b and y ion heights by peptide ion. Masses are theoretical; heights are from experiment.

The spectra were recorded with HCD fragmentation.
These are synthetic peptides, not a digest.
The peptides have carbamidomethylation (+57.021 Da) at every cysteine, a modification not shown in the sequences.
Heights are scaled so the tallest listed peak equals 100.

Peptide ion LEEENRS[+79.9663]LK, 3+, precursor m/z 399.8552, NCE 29
mass=147.113;height=100.0 (y1)
mass=243.134;height=30.0 (b2)
mass=260.197;height=23.0 (y2)
mass=349.173;height=9.0 (y5++)
mass=413.695;height=7.0 (y6++)
mass=478.216;height=8.0 (y7++)
mass=542.737;height=19.0 (y8++)

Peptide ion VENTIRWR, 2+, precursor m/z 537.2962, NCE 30
mass=175.119;height=66.0 (y1)
mass=229.118;height=42.0 (b2)
mass=343.161;height=4.0 (b3)
mass=361.198;height=17.0 (y2)
mass=366.219;height=11.0 (y5++)
mass=423.241;height=100.0 (y6++)
mass=487.762;height=36.0 (y7++)
mass=630.383;height=6.0 (y4)
mass=713.394;height=22.0 (b6)
mass=845.474;height=22.0 (y6)
mass=899.473;height=12.0 (b7)

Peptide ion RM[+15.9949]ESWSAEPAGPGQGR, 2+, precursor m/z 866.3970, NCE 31
mass=175.119;height=14.0 (y1)
mass=232.140;height=6.0 (y2)
mass=304.144;height=3.0 (b2)
mass=360.199;height=2.0 (y3)
mass=370.196;height=2.0 (y8++)
mass=433.186;height=6.0 (b3)
mass=514.273;height=9.0 (y5)
mass=520.218;height=3.0 (b4)
mass=571.295;height=12.0 (y6)
mass=739.385;height=100.0 (y8)
mass=864.367;height=3.0 (b7)
mass=868.427;height=6.0 (y9)
mass=939.464;height=10.0 (y10)
mass=993.409;height=18.0 (b8)
mass=1026.496;height=10.0 (y11)
mass=1161.499;height=4.0 (b10)
mass=1212.576;height=11.0 (y12)
mass=1218.521;height=4.0 (b11)
mass=1299.608;height=17.0 (y13)
mass=1372.595;height=2.0 (b13)
mass=1428.650;height=8.0 (y14)
mass=1575.686;height=3.0 (y15)

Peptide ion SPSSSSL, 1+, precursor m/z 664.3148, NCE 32
mass=132.102;height=3.0 (y1)
mass=185.092;height=100.0 (b2)
mass=219.134;height=32.0 (y2)
mass=272.124;height=70.0 (b3)
mass=306.166;height=8.0 (y3)
mass=359.156;height=65.0 (b4)
mass=393.198;height=8.0 (y4)
mass=446.188;height=37.0 (b5)
mass=480.230;height=6.0 (y5)
mass=533.220;height=17.0 (b6)
mass=577.283;height=45.0 (y6)

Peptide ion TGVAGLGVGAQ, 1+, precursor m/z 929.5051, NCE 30
mass=147.076;height=100.0 (y1)
mass=218.114;height=38.0 (y2)
mass=275.135;height=49.0 (y3)
mass=431.225;height=89.0 (y5)
mass=499.287;height=43.0 (b6)
mass=556.309;height=52.0 (b7)
mass=601.330;height=64.0 (y7)
mass=655.377;height=37.0 (b8)
mass=712.399;height=61.0 (b9)

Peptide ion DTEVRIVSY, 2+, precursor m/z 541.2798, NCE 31
mass=182.081;height=76.0 (y1)
mass=217.082;height=24.0 (b2)
mass=269.113;height=100.0 (y2)
mass=301.151;height=4.0 (b5++)
mass=346.124;height=10.0 (b3)
mass=357.693;height=5.0 (b6++)
mass=450.743;height=3.0 (b8++)
mass=601.294;height=25.0 (b5)
mass=637.367;height=25.0 (y5)
mass=714.378;height=33.0 (b6)
mass=736.435;height=40.0 (y6)
mass=813.446;height=69.0 (b7)
mass=865.478;height=57.0 (y7)
mass=900.479;height=37.0 (b8)